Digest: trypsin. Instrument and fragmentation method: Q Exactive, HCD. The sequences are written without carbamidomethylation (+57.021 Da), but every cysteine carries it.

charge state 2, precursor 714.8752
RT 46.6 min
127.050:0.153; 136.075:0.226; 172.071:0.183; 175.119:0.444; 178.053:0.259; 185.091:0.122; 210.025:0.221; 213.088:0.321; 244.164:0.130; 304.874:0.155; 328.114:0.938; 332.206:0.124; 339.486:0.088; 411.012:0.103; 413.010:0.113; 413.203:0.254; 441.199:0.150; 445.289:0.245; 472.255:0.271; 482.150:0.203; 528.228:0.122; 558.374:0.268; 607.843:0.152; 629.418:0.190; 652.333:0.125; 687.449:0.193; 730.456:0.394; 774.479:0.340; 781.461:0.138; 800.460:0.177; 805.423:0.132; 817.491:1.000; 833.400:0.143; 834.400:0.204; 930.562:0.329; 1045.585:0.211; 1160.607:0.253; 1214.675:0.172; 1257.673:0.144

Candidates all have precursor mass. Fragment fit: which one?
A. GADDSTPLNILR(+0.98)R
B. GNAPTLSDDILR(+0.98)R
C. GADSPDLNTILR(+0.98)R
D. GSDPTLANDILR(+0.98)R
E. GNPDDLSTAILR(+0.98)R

Final answer: E, GNPDDLSTAILR(+0.98)R. Series b and y, matched ions: 4 for A, 6 for B, 4 for C, 4 for D and 12 for E.

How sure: good
Ions assigned:
172.07 b_2
175.12 y_1
185.09 internal-PD-CO
213.09 internal-PD
328.11 internal-PDD
332.21 y_2
441.20 internal-PDDL
445.29 y_3
482.15 b_5-NH3
528.23 internal-PDDLS
558.37 y_4
629.42 y_5
730.46 y_6
800.46 y_7-NH3
817.49 y_7
930.56 y_8
1045.59 y_9
1160.61 y_10
1257.67 y_11